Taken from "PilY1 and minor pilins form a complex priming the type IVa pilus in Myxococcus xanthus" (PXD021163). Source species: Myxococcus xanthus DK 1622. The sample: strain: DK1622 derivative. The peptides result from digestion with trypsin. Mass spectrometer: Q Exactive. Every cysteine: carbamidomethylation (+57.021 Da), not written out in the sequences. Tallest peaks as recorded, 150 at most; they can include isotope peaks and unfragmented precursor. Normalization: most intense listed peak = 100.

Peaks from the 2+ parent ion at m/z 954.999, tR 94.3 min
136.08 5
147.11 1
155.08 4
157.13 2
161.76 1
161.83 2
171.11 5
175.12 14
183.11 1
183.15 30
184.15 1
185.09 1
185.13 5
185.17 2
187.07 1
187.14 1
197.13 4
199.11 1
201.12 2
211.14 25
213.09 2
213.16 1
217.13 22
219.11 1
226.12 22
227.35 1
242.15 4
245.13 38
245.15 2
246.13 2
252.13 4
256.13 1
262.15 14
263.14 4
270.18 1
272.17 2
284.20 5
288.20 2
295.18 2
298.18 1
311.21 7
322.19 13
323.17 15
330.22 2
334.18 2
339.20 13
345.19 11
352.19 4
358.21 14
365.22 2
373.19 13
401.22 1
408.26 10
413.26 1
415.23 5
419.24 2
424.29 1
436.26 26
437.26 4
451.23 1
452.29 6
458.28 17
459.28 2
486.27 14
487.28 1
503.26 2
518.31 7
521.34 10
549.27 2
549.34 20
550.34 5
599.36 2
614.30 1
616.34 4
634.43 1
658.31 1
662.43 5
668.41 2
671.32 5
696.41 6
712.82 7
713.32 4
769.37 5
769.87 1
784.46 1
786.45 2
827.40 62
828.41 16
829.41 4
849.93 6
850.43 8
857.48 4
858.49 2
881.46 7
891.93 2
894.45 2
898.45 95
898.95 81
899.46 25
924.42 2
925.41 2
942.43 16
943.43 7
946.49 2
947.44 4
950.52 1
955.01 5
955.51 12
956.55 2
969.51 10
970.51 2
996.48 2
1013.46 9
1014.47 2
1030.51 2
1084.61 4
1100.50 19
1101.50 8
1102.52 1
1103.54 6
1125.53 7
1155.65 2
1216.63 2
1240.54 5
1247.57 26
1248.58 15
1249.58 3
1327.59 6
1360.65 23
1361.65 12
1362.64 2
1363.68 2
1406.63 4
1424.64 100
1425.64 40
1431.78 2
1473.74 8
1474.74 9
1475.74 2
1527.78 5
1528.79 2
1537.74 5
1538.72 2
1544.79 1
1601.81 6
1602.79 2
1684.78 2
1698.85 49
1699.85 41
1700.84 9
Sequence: IPPGAILFSADGVGYEFR 0.99
Mods: none | Elemental formula: C90H133N21O25 | Calculated monoisotopic mass: 1907.9781 Da | Bonds covered: 16 of 17 | Observed mass: 1907.983 Da
Peaks accounted for:
mz,ion
136.08,immonium Y
155.08,int. PG
157.13,int. AI-28
175.12,y1
183.15,a2
184.15,a2 M+1
185.13,int. AI
187.07,int. AD
211.14,b2
242.15,int. GAI
252.13,int. PPG
322.19,y2
323.17,int. PPGA
339.20,int. PGAI
365.22,b4
408.26,a5
436.26,b5
437.26,b5 M+1
451.23,y3
452.29,int. PGAIL
521.34,a6
549.34,b6
550.34,b6 M+1
599.36,int. PGAILF
614.30,y4
634.43,a7
662.43,b7
671.32,y5
827.40,y7
828.41,y7 M+1
829.41,y7 M+2
849.93,y16^2+
850.43,y16^2+ M+1
898.45,y17^2+
898.95,y17^2+ M+1
899.46,y17^2+ M+2
924.42,y8-18
925.41,y8-17
942.43,y8
943.43,y8 M+1
946.49,prec-17^2+
1013.46,y9
1014.47,y9 M+1
1100.50,y10
1101.50,y10 M+1
1102.52,y10 M+2
1247.57,y11
1248.58,y11 M+1
1249.58,y11 M+2
1360.65,y12
1361.65,y12 M+1
1473.74,y13
1474.74,y13 M+1
1475.74,y13 M+2
1544.79,y14
1601.81,y15
1698.85,y16
1699.85,y16 M+1
1700.84,y16 M+2
Probable co-eluting peptide: GAPFLPSDEDTFDVMLR (2+), giving b3 226.12, y2 288.20, b4 373.19, y3 419.24, b5 486.27, y4 518.31, y7 881.46, y8 996.48, y9 1125.53, y10 1240.54, y12 1424.64